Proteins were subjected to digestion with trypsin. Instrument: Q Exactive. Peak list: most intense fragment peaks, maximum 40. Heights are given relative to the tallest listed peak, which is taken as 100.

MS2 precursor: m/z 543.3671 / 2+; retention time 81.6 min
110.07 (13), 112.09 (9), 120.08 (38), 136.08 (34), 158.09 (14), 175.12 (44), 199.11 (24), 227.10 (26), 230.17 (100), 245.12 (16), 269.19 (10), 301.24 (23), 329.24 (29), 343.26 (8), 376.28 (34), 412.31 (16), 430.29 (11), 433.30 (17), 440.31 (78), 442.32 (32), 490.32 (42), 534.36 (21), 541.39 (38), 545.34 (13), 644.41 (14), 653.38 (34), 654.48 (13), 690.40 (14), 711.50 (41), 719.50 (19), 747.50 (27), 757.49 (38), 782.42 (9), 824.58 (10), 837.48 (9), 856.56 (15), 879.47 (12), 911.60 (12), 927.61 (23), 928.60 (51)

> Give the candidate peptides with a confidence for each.
[+229.1629]-VLVIGLSR - very high

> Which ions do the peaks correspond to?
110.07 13 none
112.09 9 immonium R-NH3
120.08 38 none
136.08 34 none
158.09 14 y1-NH3
175.12 44 y1
199.11 24 none
227.10 26 none
230.17 100 tag ion
245.12 16 y2-NH3
269.19 10 none
301.24 23 a1
329.24 29 b1
343.26 8 none
376.28 34 none
412.31 16 none
430.29 11 none
433.30 17 none
440.31 78 none
442.32 32 b2
490.32 42 none
534.36 21 parent-H2O^2+
541.39 38 b3
545.34 13 y5
644.41 14 y6
653.38 34 none
654.48 13 b4
690.40 14 none
711.50 41 b5
719.50 19 none
747.50 27 none
757.49 38 y7
782.42 9 none
824.58 10 b6
837.48 9 none
856.56 15 none
879.47 12 none
911.60 12 none
927.61 23 none
928.60 51 none

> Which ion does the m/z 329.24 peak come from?
m/z: 329.24 | Ion: b1 | Description: the first residue (V), charge 1+

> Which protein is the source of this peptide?
Integrator complex subunit 1 (Ints1, Q6P4S8), residues 658 to 665; it is shared, with other genes numbering 1.

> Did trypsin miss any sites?
No site was missed.

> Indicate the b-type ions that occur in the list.
b1, b2, b3, b4, b5 and b6.